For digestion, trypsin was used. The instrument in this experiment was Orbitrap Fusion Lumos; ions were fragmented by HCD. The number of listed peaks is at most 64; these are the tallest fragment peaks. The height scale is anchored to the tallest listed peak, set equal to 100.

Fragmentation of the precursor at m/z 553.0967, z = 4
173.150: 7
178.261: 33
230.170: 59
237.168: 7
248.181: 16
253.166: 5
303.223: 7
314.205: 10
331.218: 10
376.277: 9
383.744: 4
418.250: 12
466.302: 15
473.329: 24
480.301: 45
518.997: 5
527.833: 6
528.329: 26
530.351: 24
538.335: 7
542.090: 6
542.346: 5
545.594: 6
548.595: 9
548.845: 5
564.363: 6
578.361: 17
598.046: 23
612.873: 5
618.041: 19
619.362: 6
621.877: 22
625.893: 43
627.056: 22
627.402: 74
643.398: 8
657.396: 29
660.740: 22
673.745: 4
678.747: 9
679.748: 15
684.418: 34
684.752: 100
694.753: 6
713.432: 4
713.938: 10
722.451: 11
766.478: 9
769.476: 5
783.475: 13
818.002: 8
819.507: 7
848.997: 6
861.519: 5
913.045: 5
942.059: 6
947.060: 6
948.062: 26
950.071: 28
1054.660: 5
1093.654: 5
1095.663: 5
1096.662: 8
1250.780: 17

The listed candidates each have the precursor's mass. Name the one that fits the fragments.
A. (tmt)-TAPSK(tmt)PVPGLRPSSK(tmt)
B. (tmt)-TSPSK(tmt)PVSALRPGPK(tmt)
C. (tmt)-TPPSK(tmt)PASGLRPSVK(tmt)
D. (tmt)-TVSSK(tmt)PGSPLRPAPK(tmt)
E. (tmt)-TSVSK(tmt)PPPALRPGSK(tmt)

Answer: B

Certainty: 99%
Peak labels: {"230.170": "tag ion", "237.168": "y2²⁺", "303.223": "a1", "314.205": "y4²⁺", "331.218": "b1", "376.277": "y1", "383.744": "y5-NH3²⁺", "418.250": "b2", "473.329": "y2", "480.301": "b5²⁺", "527.833": "y8²⁺", "528.329": "b11³⁺", "530.351": "y3", "548.595": "precursor-H2O⁴⁺", "548.845": "precursor-NH3⁴⁺", "578.361": "b7²⁺", "598.046": "y13³⁺", "612.873": "b8-H2O²⁺", "621.877": "b8²⁺", "625.893": "y10²⁺", "627.056": "y14³⁺", "627.402": "y4", "657.396": "b9²⁺", "713.938": "b10²⁺", "766.478": "y5-NH3", "783.475": "b11-NH3²⁺", "1054.660": "y8", "1250.780": "y10"}